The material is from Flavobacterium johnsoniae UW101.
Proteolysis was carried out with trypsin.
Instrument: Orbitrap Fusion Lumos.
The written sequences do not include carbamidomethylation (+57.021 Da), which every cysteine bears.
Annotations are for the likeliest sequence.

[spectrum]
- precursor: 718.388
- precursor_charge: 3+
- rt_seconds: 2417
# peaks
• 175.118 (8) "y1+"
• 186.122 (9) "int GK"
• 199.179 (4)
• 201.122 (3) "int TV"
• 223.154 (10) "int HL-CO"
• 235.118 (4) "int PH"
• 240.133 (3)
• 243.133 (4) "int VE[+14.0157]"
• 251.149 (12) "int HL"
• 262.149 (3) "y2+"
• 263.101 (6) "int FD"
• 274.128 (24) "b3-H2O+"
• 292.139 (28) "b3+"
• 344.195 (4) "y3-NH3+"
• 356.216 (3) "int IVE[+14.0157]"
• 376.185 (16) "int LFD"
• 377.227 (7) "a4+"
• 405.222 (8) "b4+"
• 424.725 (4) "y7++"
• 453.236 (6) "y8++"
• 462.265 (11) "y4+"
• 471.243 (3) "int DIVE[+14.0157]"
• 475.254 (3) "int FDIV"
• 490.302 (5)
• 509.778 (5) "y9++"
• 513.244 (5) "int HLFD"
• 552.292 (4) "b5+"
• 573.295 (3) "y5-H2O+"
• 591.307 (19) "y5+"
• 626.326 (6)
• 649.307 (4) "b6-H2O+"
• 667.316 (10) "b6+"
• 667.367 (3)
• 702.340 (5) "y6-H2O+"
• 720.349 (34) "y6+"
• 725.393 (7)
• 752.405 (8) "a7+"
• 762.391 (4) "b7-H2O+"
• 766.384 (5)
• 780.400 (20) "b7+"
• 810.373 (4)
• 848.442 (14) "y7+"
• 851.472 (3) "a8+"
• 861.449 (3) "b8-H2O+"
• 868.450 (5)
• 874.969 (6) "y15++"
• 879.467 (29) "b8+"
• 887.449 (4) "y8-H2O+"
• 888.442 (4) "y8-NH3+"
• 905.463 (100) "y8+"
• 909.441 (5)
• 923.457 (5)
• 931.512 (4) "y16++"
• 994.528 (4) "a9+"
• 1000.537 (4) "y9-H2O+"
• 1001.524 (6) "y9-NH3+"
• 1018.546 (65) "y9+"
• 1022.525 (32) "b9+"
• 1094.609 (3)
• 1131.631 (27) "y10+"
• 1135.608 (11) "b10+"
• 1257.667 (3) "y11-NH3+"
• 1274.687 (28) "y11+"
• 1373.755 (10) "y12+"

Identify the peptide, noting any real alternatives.
GPHLFDIVE[+14.0157]IIGKEETVSR
Reliability: good, 90%

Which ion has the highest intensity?
Ion y8+ is the peak at m/z 905.463: the last 8 residues (GKEETVSR), charge 1+.

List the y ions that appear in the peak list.
y1, y2, y4, y5, y6, y7, y8, y9, y10, y11, y12, y15 and y16.

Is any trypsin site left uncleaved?
1 missed: after K13.

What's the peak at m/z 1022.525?
m/z 1022.525 is assigned as b9+, that is, the first 9 residues (GPHLFDIVE), charge 1+.